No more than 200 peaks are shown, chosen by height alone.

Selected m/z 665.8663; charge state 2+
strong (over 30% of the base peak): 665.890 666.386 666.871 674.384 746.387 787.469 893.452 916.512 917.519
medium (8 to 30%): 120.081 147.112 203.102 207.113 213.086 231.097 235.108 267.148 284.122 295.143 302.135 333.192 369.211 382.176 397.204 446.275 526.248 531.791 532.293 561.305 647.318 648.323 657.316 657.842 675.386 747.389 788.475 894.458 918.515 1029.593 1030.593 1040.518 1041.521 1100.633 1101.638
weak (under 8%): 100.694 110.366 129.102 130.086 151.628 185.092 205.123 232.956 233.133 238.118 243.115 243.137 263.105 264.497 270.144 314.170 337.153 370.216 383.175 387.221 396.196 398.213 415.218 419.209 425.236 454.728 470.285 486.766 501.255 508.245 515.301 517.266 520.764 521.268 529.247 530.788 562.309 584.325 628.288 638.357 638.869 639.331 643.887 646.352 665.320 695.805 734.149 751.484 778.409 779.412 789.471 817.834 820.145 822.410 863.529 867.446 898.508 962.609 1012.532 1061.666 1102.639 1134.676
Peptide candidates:
* ETALEILDLWK: 0.99
Molecular formula: C62H99N13O19
Precursor error: +0.0 ppm
Explained intensity: 39%
Observed mass: 1329.718 Da
Residues whose order the peaks leave open: E1-T2
Fragment ions: 129.102 y1-H2O | 130.086 y1-NH3 | 147.112 y1 | 203.102 a2 | 213.086 b2-H2O | 231.097 b2 | 284.122 b3-H2O | 302.135 b3 | 314.170 internal ALE | 333.192 y2 | 387.221 a4 | 397.204 b4-H2O | 415.218 b4 | 446.275 y3 | 515.301 y8^2 | 526.248 b5-H2O | 561.305 y4 | 562.309 y4 13C | 639.331 b6-H2O | 674.384 y5 | 675.386 y5 13C | 787.469 y6 | 788.475 y6 13C | 867.446 b8-H2O | 898.508 y7-H2O | 916.512 y7 | 917.519 y7 13C | 918.515 y7 13C2 | 1029.593 y8 | 1030.593 y8 13C | 1100.633 y9 | 1101.638 y9 13C | 1102.639 y9 13C2

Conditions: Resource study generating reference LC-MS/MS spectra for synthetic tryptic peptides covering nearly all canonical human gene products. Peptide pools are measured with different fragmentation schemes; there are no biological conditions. Conditions of this sample: run type: standard. MS/MS fragmentation: HCD. The peptides are synthetic standards.